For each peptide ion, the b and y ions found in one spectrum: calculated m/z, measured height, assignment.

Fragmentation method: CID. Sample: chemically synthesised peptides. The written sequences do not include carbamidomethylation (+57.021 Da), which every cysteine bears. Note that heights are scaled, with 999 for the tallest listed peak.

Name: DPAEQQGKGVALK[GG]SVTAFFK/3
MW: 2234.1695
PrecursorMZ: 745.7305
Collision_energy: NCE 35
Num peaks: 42
284.124 83 b3
294.181 111 y2
307.171 55 y5²⁺
356.705 83 y6²⁺
400.221 28 y7²⁺
413.167 194 b4
427.704 83 b8²⁺
441.250 111 y3
456.215 83 b9²⁺
505.749 111 b10²⁺
512.287 139 y4
521.290 194 y8²⁺
541.225 277 b5
577.832 416 y9²⁺
597.809 166 b12²⁺
613.334 999 y5
662.885 83 y11²⁺
669.284 444 b6
691.396 111 y12²⁺
712.403 361 y6
718.878 610 b13²⁺
726.305 111 b7
755.443 83 y13²⁺
762.394 111 b14²⁺
783.954 139 y14²⁺
799.435 749 y7
811.928 277 b15²⁺
847.983 194 y15²⁺
854.400 139 b8
862.452 111 b16²⁺
897.971 111 b17²⁺
911.422 194 b9
971.505 194 b18²⁺
976.534 333 y17²⁺
1010.490 444 b10
1012.052 444 y18²⁺
1041.573 194 y8
1045.039 305 b19²⁺
1081.527 250 b11
1154.657 111 y9
1194.611 111 b12
1225.694 83 y10

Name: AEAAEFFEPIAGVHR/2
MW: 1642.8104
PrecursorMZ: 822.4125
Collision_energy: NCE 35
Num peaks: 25
272.124 40 b3
312.178 50 y2
343.161 20 b4
411.246 20 y3
468.268 100 y4
472.204 40 b5
539.305 130 y5
586.814 30 y10²⁺
619.272 80 b6
651.336 60 y11²⁺
652.389 20 y6
686.854 80 y12²⁺
722.373 110 y13²⁺
749.442 999 y7
766.341 100 b7
878.484 440 y8
895.383 150 b8
1025.553 569 y9
1105.520 30 b10
1172.621 370 y10
1176.557 30 b11
1301.664 100 y11
1332.647 30 b13
1372.701 10 y12
1469.706 60 b14

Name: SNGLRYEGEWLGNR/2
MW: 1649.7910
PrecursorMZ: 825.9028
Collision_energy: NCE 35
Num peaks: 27
259.104 37 b3
289.162 19 y2
346.183 111 y3
372.188 37 b4
459.267 111 y4
528.289 185 b5
596.773 37 b10²⁺
640.313 240 y10²⁺
645.347 999 y5
681.826 37 b12²⁺
691.352 166 b6
696.855 37 y11²⁺
725.365 204 y12²⁺
738.847 37 b13²⁺
774.389 204 y6
782.387 111 y13²⁺
820.395 240 b7
831.411 333 y7
877.416 74 b8
960.453 259 y8
1006.459 870 b9
1123.517 666 y9
1192.538 240 b10
1305.622 314 b11
1362.644 92 b12
1449.723 37 y12
1476.687 222 b13

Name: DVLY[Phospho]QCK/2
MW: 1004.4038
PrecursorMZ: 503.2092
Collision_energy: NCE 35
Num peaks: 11
215.103 320 b2
307.143 30 y2
328.187 100 b3
396.162 899 y5²⁺
435.202 100 y3
445.696 50 y6²⁺
571.216 80 b4
678.232 509 y4
699.275 20 b5
791.316 999 y5
859.306 40 b6

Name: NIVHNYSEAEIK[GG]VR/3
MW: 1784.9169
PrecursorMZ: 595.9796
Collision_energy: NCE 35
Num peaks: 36
175.119 40 y1
228.134 80 b2
258.666 20 y3²⁺
274.187 270 y2
315.208 220 y4²⁺
327.203 40 b3
371.188 170 b6²⁺
379.730 40 y5²⁺
415.248 260 y6²⁺
464.262 30 b4
479.769 140 y7²⁺
514.743 340 b9²⁺
516.325 999 y3
523.285 40 y8²⁺
578.305 60 b5
579.265 400 b10²⁺
604.817 10 y9²⁺
629.409 809 y4
635.807 80 b11²⁺
661.839 50 y10²⁺
730.368 240 y11²⁺
741.368 130 b6
756.876 170 b12²⁺
758.452 500 y5
779.902 639 y12²⁺
806.410 70 b13²⁺
828.400 90 b7
829.489 250 y6
836.444 50 y13²⁺
957.442 260 b8
958.532 160 y7
1028.480 170 b9
1045.564 20 y8
1157.522 270 b10
1270.606 100 b11
1322.670 10 y10